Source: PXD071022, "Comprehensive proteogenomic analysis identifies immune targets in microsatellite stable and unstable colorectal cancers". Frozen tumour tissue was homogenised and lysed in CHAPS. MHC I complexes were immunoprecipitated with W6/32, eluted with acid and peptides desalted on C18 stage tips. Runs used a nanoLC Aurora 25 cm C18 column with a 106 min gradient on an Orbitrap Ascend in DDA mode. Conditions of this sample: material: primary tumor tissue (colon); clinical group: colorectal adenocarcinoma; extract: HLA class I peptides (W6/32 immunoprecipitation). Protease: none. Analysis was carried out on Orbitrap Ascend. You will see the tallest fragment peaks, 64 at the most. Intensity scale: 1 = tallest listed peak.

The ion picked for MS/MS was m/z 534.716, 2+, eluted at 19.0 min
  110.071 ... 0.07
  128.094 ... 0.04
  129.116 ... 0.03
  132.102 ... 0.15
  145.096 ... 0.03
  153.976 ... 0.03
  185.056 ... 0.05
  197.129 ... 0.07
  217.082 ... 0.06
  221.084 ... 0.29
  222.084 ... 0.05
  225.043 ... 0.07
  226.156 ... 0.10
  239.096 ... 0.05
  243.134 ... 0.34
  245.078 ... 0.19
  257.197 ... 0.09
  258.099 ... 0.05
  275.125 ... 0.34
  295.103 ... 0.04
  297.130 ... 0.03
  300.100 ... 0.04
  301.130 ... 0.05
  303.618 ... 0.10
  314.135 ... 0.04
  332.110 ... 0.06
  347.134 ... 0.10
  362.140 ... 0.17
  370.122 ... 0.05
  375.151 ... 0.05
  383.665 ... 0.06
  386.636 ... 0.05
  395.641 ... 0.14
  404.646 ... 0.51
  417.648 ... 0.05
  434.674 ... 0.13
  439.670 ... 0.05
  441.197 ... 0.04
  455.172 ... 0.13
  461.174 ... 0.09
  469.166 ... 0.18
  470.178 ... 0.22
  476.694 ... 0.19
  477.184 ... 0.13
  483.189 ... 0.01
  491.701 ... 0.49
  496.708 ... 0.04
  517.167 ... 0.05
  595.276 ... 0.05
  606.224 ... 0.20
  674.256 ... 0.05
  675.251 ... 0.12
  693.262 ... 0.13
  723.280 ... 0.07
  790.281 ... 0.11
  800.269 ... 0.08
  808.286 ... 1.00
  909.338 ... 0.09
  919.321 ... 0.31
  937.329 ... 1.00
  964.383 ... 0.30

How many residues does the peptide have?
Length: 9 residues.

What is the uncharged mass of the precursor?
1067.417 Da, where the mass equals 2 times (m/z − 1.00728).

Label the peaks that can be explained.
110.071 (imm. H), 132.102 (y1), 217.082 (int. ES), 239.096 (b4^2+), 243.134 (y2-18), 245.078 (int. DE), 275.125 (b2), 303.618 (b5^2+), 332.110 (int. SDE), 347.134 (b6^2+), 395.641 (b7-18^2+), 404.646 (b7^2+), 469.166 (b8^2+), 477.184 (b4), 606.224 (b5), 675.251 (b6-18), 693.262 (b6), 790.281 (b7-18), 808.286 (b7), 909.338 (a8), 919.321 (b8-18), 937.329 (b8)

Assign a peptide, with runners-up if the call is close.
#1 HHSDESDEL (confidence 99%)